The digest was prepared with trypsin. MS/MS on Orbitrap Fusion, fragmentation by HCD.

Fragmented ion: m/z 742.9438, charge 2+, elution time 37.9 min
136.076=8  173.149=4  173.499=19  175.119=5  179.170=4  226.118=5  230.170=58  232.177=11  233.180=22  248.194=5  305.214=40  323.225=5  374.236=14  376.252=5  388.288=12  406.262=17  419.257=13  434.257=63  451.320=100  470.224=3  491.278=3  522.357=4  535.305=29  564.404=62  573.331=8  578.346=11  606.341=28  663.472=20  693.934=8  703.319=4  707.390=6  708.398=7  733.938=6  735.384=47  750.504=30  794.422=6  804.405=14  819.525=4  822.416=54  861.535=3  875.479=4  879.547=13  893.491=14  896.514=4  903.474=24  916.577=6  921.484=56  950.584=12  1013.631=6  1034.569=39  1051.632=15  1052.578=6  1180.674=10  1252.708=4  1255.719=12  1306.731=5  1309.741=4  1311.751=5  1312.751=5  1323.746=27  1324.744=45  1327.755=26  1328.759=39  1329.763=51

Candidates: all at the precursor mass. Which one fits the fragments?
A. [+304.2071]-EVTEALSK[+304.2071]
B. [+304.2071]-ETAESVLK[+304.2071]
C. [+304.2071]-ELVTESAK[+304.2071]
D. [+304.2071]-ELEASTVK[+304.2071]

B = [+304.2071]-ETAESVLK[+304.2071].

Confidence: confident, 99%
Fragment annotation: {"451.320": "y1", "564.404": "y2", "663.472": "y3", "750.504": "y4", "879.547": "y5", "950.584": "y6", "1051.632": "y7", "434.257": "b1", "535.305": "b2", "606.341": "b3", "735.384": "b4", "822.416": "b5", "921.484": "b6", "1034.569": "b7", "861.535": "y5-H2O", "804.405": "b5-H2O", "903.474": "b6-H2O", "406.262": "a1", "578.346": "a3", "707.390": "a4", "794.422": "a5", "893.491": "a6", "733.938": "precursor-H2O++", "305.214": "tag ion"}